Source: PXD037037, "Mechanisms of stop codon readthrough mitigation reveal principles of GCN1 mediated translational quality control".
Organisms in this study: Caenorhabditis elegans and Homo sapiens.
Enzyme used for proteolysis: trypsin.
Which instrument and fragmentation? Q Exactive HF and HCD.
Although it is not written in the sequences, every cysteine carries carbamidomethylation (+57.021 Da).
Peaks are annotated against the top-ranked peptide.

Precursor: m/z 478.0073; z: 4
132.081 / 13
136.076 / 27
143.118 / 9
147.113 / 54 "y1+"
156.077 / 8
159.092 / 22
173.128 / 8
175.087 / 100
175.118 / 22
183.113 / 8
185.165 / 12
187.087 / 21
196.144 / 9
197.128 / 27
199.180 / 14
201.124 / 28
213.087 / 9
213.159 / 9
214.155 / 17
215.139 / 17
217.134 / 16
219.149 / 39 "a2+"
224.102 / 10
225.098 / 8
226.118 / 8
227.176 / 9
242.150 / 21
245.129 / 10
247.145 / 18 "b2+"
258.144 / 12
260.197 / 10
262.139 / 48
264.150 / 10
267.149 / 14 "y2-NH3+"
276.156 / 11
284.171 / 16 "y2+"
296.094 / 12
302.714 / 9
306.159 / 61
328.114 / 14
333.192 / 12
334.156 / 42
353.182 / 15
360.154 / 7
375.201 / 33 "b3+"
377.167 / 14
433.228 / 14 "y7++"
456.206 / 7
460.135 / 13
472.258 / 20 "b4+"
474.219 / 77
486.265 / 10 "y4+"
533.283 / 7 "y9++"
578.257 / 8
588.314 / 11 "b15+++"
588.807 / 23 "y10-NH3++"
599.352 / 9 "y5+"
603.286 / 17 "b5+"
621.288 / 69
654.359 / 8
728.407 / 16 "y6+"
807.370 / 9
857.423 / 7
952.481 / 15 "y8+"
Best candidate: FVQPMIQISHEITTHK
Probability correct: 0.99
Error: +3.8 ppm | From protein: Suppressor of Ty 6 homolog (emb-5, P34703) | Species: Caenorhabditis elegans | Measured neutral mass: 1908.000 Da